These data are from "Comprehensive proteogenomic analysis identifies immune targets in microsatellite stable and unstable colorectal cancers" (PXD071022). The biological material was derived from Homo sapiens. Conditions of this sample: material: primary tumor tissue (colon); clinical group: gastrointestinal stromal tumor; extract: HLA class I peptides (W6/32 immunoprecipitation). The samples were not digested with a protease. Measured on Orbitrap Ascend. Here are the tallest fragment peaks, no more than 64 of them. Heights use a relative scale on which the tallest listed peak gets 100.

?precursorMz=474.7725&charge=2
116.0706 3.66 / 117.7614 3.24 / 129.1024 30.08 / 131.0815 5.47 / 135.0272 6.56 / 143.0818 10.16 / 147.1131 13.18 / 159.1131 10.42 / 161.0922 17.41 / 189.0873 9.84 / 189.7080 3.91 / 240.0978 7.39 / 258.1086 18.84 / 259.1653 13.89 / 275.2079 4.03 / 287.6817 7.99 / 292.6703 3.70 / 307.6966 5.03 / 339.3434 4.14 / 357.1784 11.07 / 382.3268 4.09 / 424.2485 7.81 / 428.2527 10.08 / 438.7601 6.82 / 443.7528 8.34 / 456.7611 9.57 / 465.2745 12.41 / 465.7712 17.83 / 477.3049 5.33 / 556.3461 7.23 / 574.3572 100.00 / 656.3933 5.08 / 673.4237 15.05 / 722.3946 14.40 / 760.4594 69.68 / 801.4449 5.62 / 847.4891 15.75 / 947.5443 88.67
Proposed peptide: TSSVPTTKK
Estimated probability: 0.99
Also possible: nothing close
Modified residues: none | Calculated monoisotopic mass: 947.5288 Da | Error: +1.8 ppm | Explained intensity: 62% | Source protein: Helicase-like transcription factor (HLTF, Q14527) | Location: 445-453 | Protein's organism: Homo sapiens | Precursor neutral mass: 947.530 Da
Ion assignments: 574.3572 (y5), 760.4594 (y7), 129.1024 (y1-18), 258.1086 (b3-18), 465.7712 (precursor-18^2), 161.0922 (a2), 847.4891 (y8), 673.4237 (y6), 147.1131 (y1), 357.1784 (b4-18), 428.2527 (internal PTTK), 189.0873 (b2), 287.6817 (y5^2), 424.2485 (y8^2), 556.3461 (y5-18), 477.3049 (y4), 656.3933 (y6-17), 275.2079 (y2)